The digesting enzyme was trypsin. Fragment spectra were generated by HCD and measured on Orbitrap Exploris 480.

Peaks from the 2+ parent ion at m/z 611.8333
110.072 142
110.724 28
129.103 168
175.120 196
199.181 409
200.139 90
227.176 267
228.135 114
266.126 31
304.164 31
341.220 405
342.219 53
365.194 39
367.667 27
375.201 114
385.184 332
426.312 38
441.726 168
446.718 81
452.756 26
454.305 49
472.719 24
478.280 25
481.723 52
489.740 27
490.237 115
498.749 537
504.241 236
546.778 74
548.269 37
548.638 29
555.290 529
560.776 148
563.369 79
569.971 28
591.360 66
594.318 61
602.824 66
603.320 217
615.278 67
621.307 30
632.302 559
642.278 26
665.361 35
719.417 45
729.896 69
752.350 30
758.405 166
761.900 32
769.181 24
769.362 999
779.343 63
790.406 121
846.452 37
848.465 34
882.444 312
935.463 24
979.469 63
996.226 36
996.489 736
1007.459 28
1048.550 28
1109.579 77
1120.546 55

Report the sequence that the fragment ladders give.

The precursor's neutral mass is 1221.652 Da, given m/z 611.8333 and charge 2+.

Take water plus a proton (19.018) as the start and read the y series from the C-terminus:
y1 175.120: +156.102 = R
y2 304.164: +129.044 = E
y3 375.201: +71.037 = A
y4 504.241: +129.040 = E
y5 632.302: +128.061 = Q
y6 769.362: +137.060 = H
y7 882.444: +113.082 = L/I
y8 996.489: +114.045 = N
y9 1109.579: +113.090 = L/I
Between the last y ion and the whole peptide (MH+): 113.08 = L/I

b ladder as read from the N-terminus, with a proton (1.007) as the base:
b2 227.176: +226.169 = a mass that would fit L/I + L/I
b3 341.220: +114.044 = N
b4 454.305: +113.085 = L/I
b5 591.360: +137.055 = H
b6 719.417: +128.057 = Q
b7 848.465: +129.048 = E
b9 1048.550: +200.085 = a gap that fits A + E (order open)
End of the b ladder to MH+ - H2O: 156.10 = R

Sequence matched: ILNLHQEAER (theoretical mass 1221.647 Da). Telling L from I takes more than these masses.

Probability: 99%
Peak labels: 769.362 = y6 | 996.489 = y8 | 632.302 = y5 | 498.749 = y8++ | 555.290 = y9++ | 199.181 = a2 | 341.220 = b3 | 385.184 = y6++ | 882.444 = y7 | 227.176 = b2 | 504.241 = y4 | 603.320 = p-NH3++ | 175.120 = y1 | 441.726 = y7++ | 110.072 = imm H | 490.237 = y8-NH3++ | 375.201 = y3 | 228.135 = internal LN | 200.139 = internal LN-CO | 563.369 = a5 | 1109.579 = y9 | 546.778 = y9-NH3++ | 615.278 = y5-NH3 | 602.824 = p-H2O++ | 591.360 = b5 | 979.469 = y8-NH3 | 454.305 = b4 | 719.417 = b6 | 365.194 = internal NLH | 426.312 = a4 | 848.465 = b7 | 304.164 = y2 | 266.126 = internal HQ | 1048.550 = b9 | 489.740 = y8-H2O++ | 478.280 = internal LNLH